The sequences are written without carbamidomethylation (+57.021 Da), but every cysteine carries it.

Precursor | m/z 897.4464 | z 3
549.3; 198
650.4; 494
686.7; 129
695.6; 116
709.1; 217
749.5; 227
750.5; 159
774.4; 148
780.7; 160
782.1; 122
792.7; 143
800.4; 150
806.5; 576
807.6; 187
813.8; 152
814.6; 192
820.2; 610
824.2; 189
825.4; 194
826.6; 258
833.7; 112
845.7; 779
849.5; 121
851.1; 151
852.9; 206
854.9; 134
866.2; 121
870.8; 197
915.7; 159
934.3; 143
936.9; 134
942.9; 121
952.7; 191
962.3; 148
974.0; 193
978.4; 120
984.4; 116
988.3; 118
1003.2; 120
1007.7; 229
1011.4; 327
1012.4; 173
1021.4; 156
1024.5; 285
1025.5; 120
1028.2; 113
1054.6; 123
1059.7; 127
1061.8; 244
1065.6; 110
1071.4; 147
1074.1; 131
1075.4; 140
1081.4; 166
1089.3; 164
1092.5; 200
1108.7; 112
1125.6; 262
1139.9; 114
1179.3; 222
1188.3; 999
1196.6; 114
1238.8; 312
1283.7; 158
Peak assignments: y(4) 549.3; y(5) +T 650.4; y(6) +V 749.5; y(7) +G 806.5; y(9) +MS 1024.5; y(10) +T 1125.6; y(11) +A 1196.6; y(19)++ 1007.7; y(20)++ +Y 1089.3; y(21)++ +T 1139.9; y(22)++ +P 1188.3; y(23)++ +T 1238.8; b(18)++ 942.9; y(7) M+1 807.6; y(9) M+1 1025.5
Top hit: LTTPTYGDLNHLVS[Dehydrated]ATMSGVTTCLR, less likely; alternatively LTTPTYGD[Dehydrated]LNHLVSATMSGVTTCLR, less likely; alternatively LTTPT[Dehydrated]YGDLNHLVSATMSGVTTCLR, less likely
Observed mass: 2689.317 Da

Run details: Species listed for the study: Mus musculus and Rattus norvegicus. Conditions of this sample: material: brain membrane fraction; treatment: affinity purification with anti-NRX1A; method: Orbitrap Elite, CID top10. Proteolysis: trypsin. Method used for fragmentation: CID. MS2 resolution: low (0.5 m/z tolerance).